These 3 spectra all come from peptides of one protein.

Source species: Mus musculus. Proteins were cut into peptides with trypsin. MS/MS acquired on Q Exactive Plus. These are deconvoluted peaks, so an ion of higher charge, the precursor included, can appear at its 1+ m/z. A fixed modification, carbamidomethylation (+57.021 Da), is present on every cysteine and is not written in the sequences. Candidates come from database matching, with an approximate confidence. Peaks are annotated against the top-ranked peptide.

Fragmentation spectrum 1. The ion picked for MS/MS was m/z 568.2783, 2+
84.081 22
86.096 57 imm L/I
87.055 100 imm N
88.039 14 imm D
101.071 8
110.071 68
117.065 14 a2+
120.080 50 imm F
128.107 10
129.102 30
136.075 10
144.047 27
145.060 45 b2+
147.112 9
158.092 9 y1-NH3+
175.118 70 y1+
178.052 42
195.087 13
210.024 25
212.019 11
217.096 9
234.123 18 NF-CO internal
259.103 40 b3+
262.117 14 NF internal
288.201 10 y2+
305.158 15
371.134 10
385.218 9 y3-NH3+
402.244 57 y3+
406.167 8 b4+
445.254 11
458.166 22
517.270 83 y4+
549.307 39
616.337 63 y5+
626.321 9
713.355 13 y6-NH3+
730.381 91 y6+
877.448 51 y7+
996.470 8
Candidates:
#1 SGNFNVDNIR [very strong]

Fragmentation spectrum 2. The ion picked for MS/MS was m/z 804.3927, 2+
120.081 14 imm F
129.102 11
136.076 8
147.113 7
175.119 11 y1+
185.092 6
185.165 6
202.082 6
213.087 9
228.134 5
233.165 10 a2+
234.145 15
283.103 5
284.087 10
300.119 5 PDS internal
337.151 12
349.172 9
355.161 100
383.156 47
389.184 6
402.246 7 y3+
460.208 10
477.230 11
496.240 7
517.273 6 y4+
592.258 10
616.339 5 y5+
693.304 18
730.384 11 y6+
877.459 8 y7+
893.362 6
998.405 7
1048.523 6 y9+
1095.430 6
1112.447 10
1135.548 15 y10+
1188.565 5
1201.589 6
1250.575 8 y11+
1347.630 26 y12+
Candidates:
#1 IFPDSGNFNVDNIR [very strong]

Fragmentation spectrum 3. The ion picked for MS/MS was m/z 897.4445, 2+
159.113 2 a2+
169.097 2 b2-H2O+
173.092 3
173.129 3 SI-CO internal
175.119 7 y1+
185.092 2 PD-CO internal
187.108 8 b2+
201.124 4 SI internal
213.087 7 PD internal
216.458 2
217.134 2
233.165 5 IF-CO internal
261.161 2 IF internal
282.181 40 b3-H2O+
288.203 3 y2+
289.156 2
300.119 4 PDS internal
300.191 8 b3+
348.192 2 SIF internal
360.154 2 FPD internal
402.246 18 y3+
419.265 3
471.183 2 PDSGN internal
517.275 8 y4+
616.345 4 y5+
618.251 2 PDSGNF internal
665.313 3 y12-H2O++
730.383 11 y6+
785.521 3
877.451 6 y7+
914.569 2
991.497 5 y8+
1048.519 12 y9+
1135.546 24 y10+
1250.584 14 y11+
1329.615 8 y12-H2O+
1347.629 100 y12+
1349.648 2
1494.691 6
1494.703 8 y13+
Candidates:
#1 VSIFPDSGNFNVDNIR [very strong]

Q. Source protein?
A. T-complex protein 1 subunit theta (Cct8, P42932).

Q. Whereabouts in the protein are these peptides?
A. VSIFPDSGNFNVDNIR (188-203), IFPDSGNFNVDNIR (190-203), SGNFNVDNIR (194-203).

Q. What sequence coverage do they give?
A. Covered residues: 16/548 (3%).